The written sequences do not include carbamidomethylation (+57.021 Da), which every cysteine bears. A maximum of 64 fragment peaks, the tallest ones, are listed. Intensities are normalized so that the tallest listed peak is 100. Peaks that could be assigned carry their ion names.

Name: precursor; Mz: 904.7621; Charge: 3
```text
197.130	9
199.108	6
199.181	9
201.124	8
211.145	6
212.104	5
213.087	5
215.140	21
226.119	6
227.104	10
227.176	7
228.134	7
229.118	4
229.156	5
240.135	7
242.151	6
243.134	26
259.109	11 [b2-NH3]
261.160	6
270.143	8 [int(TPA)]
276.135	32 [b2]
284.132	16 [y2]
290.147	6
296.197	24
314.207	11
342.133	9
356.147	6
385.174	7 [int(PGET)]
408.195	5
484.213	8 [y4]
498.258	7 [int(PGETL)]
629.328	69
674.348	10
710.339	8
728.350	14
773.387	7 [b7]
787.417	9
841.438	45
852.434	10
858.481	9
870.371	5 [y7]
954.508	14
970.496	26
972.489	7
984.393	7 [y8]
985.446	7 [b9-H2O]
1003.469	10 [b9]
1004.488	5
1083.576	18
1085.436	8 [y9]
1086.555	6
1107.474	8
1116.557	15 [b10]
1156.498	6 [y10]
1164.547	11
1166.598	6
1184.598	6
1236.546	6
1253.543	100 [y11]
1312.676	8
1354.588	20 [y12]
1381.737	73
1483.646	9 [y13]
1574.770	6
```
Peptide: FQPGETLTEILETPATNEQEAEHQ [99%]
Formula: C116H178N30O45 | Monoisotopic mass: 2711.2562 Da | Share of listed intensity explained: 33% | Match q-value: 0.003 | Protein: Ras GTPase-activating-like protein IQGAP1 (Iqgap1, Q9JKF1) | Organism: Mus musculus | Order not fixed by the main ion series: F1-Q2, P3-L7, T8-E9, E18-E20, A21-E22, H23-Q24

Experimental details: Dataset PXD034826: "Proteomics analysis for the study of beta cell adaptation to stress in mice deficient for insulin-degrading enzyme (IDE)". Biological source: Mus musculus. Peptides were produced with trypsin as the protease. Tandem mass spectra were obtained on timsTOF. Charge deconvolution was applied to those fragments whose charge was readable.